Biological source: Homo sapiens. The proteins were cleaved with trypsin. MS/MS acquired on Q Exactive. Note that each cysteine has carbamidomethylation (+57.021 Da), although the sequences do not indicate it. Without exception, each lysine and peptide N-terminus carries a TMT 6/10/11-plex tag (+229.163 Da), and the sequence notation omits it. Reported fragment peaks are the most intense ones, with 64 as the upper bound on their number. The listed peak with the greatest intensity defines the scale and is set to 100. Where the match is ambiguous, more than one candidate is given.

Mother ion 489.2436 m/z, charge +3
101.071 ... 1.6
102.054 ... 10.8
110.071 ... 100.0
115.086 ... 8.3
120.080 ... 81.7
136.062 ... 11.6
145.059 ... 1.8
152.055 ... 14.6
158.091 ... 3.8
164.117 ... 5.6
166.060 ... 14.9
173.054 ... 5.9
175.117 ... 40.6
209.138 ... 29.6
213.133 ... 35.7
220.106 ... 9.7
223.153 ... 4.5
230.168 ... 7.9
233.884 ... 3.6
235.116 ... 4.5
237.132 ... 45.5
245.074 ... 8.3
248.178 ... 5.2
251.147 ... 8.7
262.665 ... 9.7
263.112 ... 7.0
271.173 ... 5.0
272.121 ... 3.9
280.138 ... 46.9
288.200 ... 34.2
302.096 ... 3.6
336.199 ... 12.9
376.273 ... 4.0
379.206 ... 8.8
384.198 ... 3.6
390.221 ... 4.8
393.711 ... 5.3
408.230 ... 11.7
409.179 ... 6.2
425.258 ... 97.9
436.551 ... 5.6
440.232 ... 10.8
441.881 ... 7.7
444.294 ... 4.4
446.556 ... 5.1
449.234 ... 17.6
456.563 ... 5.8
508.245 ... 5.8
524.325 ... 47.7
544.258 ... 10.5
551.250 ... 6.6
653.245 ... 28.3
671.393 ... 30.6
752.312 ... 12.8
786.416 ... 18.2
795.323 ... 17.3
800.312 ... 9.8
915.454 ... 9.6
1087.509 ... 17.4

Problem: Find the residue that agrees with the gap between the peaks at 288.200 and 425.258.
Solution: The observed gap, 137.058, agrees with the residue mass of histidine (H), 137.059.

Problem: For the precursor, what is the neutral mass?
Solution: 1464.709 Da, calculated as (m/z − 1.00728) × 3.

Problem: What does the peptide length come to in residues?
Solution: A total of 10 residues.

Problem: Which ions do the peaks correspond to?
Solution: 110.071 = imm. H, 425.258 = y3, 524.325 = y4, 175.117 = y1, 213.133 = y3++, 288.200 = y2, 336.199 = internal VVH, 408.230 = y3-NH3, 262.665 = y4++, 230.168 = intact tag, 271.173 = y2-NH3, 158.091 = y1-NH3

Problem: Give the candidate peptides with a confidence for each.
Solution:
1. T[+79.9663]PAS[+79.9663]PVVHIR: 95%